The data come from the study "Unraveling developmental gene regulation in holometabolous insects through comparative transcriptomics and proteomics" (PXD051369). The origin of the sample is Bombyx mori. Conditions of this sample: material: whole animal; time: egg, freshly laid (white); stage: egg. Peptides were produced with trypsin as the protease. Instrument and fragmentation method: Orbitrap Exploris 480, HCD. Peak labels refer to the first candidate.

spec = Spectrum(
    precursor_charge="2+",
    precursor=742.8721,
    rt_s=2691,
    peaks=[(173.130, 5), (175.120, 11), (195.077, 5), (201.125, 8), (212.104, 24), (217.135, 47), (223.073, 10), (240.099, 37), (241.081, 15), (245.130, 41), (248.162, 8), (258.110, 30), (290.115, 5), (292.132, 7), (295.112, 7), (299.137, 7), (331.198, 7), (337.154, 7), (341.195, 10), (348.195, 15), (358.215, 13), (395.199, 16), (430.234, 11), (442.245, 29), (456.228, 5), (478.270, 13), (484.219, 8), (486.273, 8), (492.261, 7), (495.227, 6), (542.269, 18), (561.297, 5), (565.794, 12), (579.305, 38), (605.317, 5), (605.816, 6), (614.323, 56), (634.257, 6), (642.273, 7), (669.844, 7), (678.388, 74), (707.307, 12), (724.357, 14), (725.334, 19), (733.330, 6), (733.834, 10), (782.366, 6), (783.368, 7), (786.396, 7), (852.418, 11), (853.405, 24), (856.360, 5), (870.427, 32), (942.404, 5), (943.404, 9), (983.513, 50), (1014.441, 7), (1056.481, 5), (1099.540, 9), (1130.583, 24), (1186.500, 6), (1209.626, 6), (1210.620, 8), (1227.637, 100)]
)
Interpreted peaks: int PF-CO 217.135; b2-H2O 240.099; b2-NH3 241.081; int PF 245.130; b2 258.110; int QY 292.132; b3-H2O 337.154; y2 341.195; int PFL 358.215; y3 442.245; b4-H2O 484.219; int QPFL 486.273; y7(2+) 492.261; y4-H2O 561.297; y8(2+) 565.794; y4 579.305; y9-H2O(2+) 605.317; y9-H2O(2+) 13C 605.816; y9(2+) 614.323; y10-NH3(2+) 669.844; y5-H2O 724.357; int PFLQYH 786.396; y6-H2O 852.418; y6-NH3 853.405; y6 870.427; y7 983.513; y8 1130.583; y9-H2O 1209.626; y9-NH3 1210.620; y9 1227.637
Likeliest peptide: EQPFLQYHTH(cam)K, favoured, 65%; alternatively EQPFLQYHTHK(cam), outside chance, 10%; alternatively anything else, outside chance, 25%
The site of the modification is ambiguous.